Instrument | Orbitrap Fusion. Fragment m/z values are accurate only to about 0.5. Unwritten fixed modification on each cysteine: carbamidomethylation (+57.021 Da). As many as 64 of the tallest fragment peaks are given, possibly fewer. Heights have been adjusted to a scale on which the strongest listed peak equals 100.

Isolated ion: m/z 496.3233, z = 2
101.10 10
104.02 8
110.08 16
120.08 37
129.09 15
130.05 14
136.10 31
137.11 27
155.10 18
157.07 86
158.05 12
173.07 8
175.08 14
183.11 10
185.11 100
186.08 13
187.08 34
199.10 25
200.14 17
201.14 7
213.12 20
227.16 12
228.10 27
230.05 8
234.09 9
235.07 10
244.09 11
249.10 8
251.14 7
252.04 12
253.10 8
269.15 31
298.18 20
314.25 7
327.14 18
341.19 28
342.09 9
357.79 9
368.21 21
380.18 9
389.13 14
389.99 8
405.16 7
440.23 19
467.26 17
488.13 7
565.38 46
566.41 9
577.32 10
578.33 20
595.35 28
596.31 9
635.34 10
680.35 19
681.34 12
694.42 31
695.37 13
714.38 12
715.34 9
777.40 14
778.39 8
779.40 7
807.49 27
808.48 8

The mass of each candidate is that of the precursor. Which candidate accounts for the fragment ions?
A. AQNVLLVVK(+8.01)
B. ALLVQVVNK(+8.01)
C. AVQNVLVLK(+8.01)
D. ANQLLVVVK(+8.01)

Best fit: B

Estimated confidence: 0.99
Peak identities: y1 = 155.10 | y2 = 269.15 | y3 = 368.21 | y4 = 467.26 | y4^2 = 234.09 | y5 = 595.35 | y6 = 694.42 | y7 = 807.49 | b2 = 185.11 | b3 = 298.18 | y2-H2O = 251.14 | y5-NH3 = 578.33 | a2 = 157.07 | y5 M+1 = 596.31 | y6 M+1 = 695.37 | y7 M+1 = 808.48